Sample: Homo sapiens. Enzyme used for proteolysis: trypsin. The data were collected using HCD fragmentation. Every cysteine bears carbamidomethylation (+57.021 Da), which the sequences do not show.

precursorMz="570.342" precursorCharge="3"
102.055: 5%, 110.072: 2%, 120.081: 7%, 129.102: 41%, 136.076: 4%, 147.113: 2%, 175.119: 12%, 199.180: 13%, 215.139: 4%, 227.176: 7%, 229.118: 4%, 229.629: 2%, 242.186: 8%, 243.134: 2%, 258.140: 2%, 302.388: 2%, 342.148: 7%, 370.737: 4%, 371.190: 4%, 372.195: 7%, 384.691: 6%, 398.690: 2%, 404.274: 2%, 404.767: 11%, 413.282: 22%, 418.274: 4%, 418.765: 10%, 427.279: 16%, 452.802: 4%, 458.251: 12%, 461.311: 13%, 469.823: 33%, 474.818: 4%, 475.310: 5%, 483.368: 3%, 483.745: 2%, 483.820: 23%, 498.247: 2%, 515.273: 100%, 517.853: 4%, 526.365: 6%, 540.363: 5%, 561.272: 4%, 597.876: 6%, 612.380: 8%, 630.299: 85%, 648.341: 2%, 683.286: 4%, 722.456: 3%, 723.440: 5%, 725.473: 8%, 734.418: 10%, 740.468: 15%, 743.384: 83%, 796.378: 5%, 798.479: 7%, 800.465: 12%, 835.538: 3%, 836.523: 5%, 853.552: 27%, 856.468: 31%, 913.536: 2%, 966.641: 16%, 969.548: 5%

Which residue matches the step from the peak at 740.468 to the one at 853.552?
The difference is 113.084, which corresponds to leucine or isoleucine (L/I), residue mass 113.084.

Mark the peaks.
- y1, 175.119
- y3, 458.251
- y3++, 229.629
- y4, 515.273
- y4++, 258.140
- y5, 630.299
- y6, 743.384
- y6++, 372.195
- y7, 856.468
- y8, 969.548
- y12++, 734.418
- b2, 242.186
- b4, 483.368
- b6, 740.468
- b6++, 370.737
- b7, 853.552
- b7++, 427.279
- b8, 966.641
- b8++, 483.820
- b9++, 540.363
- b10++, 597.876
- y4-NH3, 498.247
- b6-H2O, 722.456
- b6-NH3, 723.440
- b7-H2O, 835.538
- b7-NH3, 836.523
- b7-H2O++, 418.274
- b7-NH3++, 418.765
- b8-H2O++, 474.818
- b8-NH3++, 475.310
- internal LL-CO, 199.180
- internal LE-CO, 215.139
- internal LL, 227.176
- internal LD, 229.118
- internal LE, 243.134
- internal LEQ, 371.190
- imm. E, 102.055

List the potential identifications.
LKKLEQLLLDGPWR (99%)